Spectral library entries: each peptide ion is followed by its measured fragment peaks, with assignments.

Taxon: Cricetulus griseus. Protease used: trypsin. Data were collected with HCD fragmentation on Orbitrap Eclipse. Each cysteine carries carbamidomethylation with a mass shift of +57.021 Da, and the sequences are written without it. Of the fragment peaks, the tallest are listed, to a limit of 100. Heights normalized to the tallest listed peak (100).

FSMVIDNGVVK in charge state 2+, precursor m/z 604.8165
m/z 129.102 intensiteit 65 y1-H2O
m/z 130.086 intensiteit 15 y1-NH3
m/z 136.075 intensiteit 50
m/z 141.102 intensiteit 7
m/z 147.112 intensiteit 45 y1
m/z 159.092 intensiteit 10
m/z 169.133 intensiteit 21
m/z 172.071 intensiteit 9
m/z 173.128 intensiteit 35
m/z 174.160 intensiteit 19
m/z 175.120 intensiteit 29
m/z 183.113 intensiteit 9
m/z 183.149 intensiteit 14
m/z 185.164 intensiteit 14
m/z 186.087 intensiteit 10
m/z 187.071 intensiteit 10
m/z 197.128 intensiteit 18
m/z 199.180 intensiteit 20
m/z 200.139 intensiteit 7
m/z 201.123 intensiteit 38
m/z 203.121 intensiteit 30
m/z 207.112 intensiteit 40 a2
m/z 211.142 intensiteit 12
m/z 215.139 intensiteit 11
m/z 217.099 intensiteit 8 b2-H2O
m/z 217.136 intensiteit 11
m/z 218.148 intensiteit 7
m/z 219.079 intensiteit 13
m/z 229.118 intensiteit 12
m/z 231.117 intensiteit 11
m/z 233.132 intensiteit 24
m/z 233.164 intensiteit 29
m/z 235.107 intensiteit 36 b2
m/z 242.150 intensiteit 19
m/z 243.134 intensiteit 10
m/z 244.165 intensiteit 30
m/z 245.130 intensiteit 15
m/z 246.156 intensiteit 81
m/z 246.183 intensiteit 9 y2
m/z 258.109 intensiteit 7
m/z 261.125 intensiteit 26
m/z 261.160 intensiteit 26
m/z 271.143 intensiteit 8
m/z 272.170 intensiteit 9
m/z 294.181 intensiteit 8
m/z 310.213 intensiteit 15
m/z 325.117 intensiteit 8
m/z 343.169 intensiteit 9
m/z 344.158 intensiteit 9
m/z 348.137 intensiteit 34 b3-H2O
m/z 359.119 intensiteit 8
m/z 366.149 intensiteit 14 b3
m/z 374.211 intensiteit 17
m/z 375.182 intensiteit 13
m/z 386.165 intensiteit 11 int. DNGV
m/z 392.185 intensiteit 13
m/z 402.267 intensiteit 8 y4
m/z 431.227 intensiteit 9
m/z 468.220 intensiteit 8
m/z 470.750 intensiteit 30
m/z 477.243 intensiteit 19
m/z 489.241 intensiteit 43
m/z 493.242 intensiteit 8
m/z 497.281 intensiteit 7
m/z 499.250 intensiteit 7
m/z 516.315 intensiteit 28 y5
m/z 533.305 intensiteit 73
m/z 576.300 intensiteit 8
m/z 596.308 intensiteit 11 p-NH3²⁺
m/z 614.332 intensiteit 8
m/z 631.341 intensiteit 42 y6
m/z 638.333 intensiteit 8
m/z 665.336 intensiteit 8
m/z 684.338 intensiteit 11
m/z 685.333 intensiteit 10
m/z 689.398 intensiteit 13
m/z 744.421 intensiteit 100 y7
m/z 749.348 intensiteit 27
m/z 755.428 intensiteit 9
m/z 761.374 intensiteit 8
m/z 764.413 intensiteit 14
m/z 788.463 intensiteit 9
m/z 794.384 intensiteit 8
m/z 795.466 intensiteit 24
m/z 815.370 intensiteit 16
m/z 834.442 intensiteit 63
m/z 836.396 intensiteit 40
m/z 843.496 intensiteit 78 y8
m/z 848.458 intensiteit 11
m/z 849.434 intensiteit 10
m/z 881.423 intensiteit 9
m/z 893.463 intensiteit 11
m/z 896.513 intensiteit 10
m/z 943.447 intensiteit 8
m/z 944.443 intensiteit 9
m/z 947.516 intensiteit 10
m/z 948.523 intensiteit 11
m/z 949.477 intensiteit 32
m/z 974.531 intensiteit 41 y9
m/z 1061.560 intensiteit 29 y10
Estimated probability: 0.99